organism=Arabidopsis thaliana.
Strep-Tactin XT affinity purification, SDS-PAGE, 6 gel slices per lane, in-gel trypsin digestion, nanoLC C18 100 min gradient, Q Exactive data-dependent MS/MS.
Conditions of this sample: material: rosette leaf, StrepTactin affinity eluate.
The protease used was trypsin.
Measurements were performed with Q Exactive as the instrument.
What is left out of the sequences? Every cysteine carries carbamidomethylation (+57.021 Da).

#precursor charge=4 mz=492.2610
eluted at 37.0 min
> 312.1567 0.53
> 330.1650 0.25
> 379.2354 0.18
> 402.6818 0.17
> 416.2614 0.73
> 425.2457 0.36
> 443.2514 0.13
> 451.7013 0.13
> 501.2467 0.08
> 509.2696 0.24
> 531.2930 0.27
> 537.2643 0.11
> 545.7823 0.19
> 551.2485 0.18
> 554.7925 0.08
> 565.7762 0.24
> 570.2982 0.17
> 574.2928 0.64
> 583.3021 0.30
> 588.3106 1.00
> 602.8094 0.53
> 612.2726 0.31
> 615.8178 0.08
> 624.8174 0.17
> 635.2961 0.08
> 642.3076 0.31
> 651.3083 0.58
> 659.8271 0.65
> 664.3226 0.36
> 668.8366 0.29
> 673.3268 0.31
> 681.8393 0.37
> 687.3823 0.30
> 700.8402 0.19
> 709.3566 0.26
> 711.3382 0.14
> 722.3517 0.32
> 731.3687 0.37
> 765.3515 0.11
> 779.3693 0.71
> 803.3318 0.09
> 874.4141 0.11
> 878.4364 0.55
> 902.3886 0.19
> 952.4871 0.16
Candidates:
- EVTIVNTGTVLQVGDGIAR and an aluminium ion in place of three protons (+23.958 Da), position not fixed by the fragments [40%]
Precursor neutral mass: 1965.015 Da
Ion assignments:
312.16  b3-H2O
330.17  b3
416.26  y4
425.25  b4-H2O
443.25  b4
612.27  y6
711.34  y7
952.49  y9